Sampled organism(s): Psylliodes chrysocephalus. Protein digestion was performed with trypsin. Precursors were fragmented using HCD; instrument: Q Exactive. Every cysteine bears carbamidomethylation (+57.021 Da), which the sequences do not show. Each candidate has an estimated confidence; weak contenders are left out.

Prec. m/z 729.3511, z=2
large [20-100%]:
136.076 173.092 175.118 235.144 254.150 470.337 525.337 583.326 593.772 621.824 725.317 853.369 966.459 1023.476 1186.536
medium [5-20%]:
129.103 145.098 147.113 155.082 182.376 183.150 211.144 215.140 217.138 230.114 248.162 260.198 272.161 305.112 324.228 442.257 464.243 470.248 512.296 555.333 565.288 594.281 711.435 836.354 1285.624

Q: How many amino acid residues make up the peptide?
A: It contains 13 residues.

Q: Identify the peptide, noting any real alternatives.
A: ATVYGLQCTSETK, high

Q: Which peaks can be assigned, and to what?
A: 129.103 is y1-18; 136.076 is Y immonium; 145.098 is a2; 147.113 is y1; 155.082 is b2-18; 173.092 is b2; 248.162 is y2; 254.150 is b3-18; 272.161 is b3; 464.243 is y4; 565.288 is y5; 593.772 is y10^2; 725.317 is y6; 836.354 is y7-17; 853.369 is y7; 966.459 is y8; 1023.476 is y9; 1186.536 is y10; 1285.624 is y11

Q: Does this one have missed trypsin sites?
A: No, none.